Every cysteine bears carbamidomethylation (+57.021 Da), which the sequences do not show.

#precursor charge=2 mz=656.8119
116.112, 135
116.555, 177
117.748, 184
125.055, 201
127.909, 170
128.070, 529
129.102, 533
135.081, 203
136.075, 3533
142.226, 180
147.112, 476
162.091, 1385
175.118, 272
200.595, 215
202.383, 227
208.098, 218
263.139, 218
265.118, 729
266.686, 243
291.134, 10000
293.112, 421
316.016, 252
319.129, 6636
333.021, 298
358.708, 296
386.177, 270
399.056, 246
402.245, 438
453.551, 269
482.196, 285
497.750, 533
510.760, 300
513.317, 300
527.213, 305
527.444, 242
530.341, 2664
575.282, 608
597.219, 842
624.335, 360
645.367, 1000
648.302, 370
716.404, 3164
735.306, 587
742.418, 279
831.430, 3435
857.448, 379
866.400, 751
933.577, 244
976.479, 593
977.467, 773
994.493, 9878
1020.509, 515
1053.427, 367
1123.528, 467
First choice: [Delta:H(2)C(2)]-YEYDADNRIK - tentative
Peaks accounted for: 291.13 a2 | 994.49 y8 | 319.13 b2 | 136.08 imm(Y) | 831.43 y7 | 716.40 y6 | 530.34 y4 | 162.09 a1 | 645.37 y5 | 597.22 b4 | 977.47 y8-NH3 | 265.12 internal EY-CO | 976.48 y8-H2O | 129.10 y1-H2O | 497.75 y8^2+ | 147.11 y1 | 1123.53 y9 | 293.11 internal EY | 648.30 prec-NH3^2+ | 1053.43 b8 | 527.21 b8^2+ | 513.32 y4-NH3 | 358.71 y6^2+ | 482.20 b3 | 386.18 internal DNR

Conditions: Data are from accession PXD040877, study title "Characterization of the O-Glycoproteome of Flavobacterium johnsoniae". Sampled organism(s): Flavobacterium johnsoniae UW101. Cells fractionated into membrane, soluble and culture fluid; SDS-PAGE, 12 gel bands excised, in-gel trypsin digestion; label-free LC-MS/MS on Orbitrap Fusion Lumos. Sample details: strain: UW101; extract: SDS-PAGE gel bands, trypsin digest. The protease here was trypsin. MS used: Orbitrap Fusion Lumos.